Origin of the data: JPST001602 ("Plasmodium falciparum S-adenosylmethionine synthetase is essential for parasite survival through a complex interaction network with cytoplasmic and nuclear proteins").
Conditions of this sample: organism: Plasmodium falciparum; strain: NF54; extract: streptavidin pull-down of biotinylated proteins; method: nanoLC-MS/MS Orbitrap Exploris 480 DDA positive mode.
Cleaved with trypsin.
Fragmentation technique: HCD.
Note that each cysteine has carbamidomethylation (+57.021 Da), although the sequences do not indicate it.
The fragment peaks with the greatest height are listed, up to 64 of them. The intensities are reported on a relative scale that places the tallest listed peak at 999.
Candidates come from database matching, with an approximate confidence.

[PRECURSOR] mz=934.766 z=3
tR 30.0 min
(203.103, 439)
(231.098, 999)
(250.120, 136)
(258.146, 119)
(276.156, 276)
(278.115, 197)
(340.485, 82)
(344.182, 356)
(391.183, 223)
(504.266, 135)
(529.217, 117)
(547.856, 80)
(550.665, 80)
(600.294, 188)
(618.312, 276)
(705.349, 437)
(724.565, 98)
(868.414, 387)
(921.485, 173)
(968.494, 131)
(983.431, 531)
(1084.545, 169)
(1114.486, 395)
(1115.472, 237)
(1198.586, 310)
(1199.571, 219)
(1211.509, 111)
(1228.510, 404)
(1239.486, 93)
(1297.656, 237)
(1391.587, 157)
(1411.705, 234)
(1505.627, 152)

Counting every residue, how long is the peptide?
The peptide is 23 residues long.

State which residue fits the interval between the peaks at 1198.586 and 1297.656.
Peak-to-peak difference 99.070; matches valine (V), residue mass 99.068.

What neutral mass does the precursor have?
2801.276 Da, i.e. (m/z − 1.00728) × 3.

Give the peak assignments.
203.10 [a2], 231.10 [b2], 250.12 [internal NY-CO], 258.15 [y2-H2O], 276.16 [y2], 278.12 [internal NY], 344.18 [b3], 391.18 [y3], 504.27 [y4], 529.22 [internal HNYN], 600.29 [y5-H2O], 618.31 [y5], 705.35 [y6], 868.41 [y7], 921.49 [b8], 983.43 [y8], 1084.55 [b9], 1114.49 [y9], 1198.59 [b10], 1211.51 [y10-NH3], 1228.51 [y10], 1297.66 [b11], 1391.59 [y11], 1411.71 [b12], 1505.63 [y12]

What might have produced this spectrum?
TEILNVHNYNVNYNMDYSNIDEK
Chance of being right: 99%
Could also be: -